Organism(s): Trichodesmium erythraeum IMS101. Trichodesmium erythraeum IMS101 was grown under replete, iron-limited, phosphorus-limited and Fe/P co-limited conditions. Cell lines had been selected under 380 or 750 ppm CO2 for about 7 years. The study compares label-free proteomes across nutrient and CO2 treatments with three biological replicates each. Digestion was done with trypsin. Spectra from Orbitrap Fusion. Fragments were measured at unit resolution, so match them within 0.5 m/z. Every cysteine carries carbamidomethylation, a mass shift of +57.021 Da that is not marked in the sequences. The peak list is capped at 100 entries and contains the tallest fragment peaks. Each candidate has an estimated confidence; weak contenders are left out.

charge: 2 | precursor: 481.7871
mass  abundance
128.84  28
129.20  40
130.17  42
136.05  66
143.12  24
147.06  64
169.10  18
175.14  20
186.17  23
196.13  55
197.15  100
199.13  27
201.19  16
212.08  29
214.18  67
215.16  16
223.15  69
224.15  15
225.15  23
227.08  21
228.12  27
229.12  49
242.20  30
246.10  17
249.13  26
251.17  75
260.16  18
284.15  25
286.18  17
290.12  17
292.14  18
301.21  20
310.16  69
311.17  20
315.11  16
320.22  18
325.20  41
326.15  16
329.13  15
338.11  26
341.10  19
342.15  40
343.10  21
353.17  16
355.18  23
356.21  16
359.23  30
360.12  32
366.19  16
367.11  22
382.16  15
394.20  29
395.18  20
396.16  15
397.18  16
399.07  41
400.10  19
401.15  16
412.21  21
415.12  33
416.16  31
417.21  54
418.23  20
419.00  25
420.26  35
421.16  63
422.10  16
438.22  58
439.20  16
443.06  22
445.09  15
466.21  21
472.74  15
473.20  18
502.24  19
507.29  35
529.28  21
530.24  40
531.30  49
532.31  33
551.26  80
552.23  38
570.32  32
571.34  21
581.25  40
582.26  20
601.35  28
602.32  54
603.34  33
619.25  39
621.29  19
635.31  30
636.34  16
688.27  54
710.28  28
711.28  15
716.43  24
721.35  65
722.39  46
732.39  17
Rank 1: QIGLIQYK
Match confidence: high
Modified residues: none; Elemental formula: C45H75N11O12; Monoisotopic mass: 961.5597 Da; Matched intensity: 21%; Backbone bonds with an ion: 5 of 7; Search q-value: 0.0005; Source protein: Abortive infection protein (Tery_2182, Q113B1); Neutral mass: 961.560 Da
Matched peaks: immonium Y 136.05; y1 147.06; a2 214.18; b2-NH3 225.15; b2 242.20; y2-H2O 292.14; y2 310.16; b4-H2O 394.20; b4 412.21; y3 438.22; y3 isotope 439.20; p-H2O++ 472.74; y4 551.26; y4 isotope 552.23; y6 721.35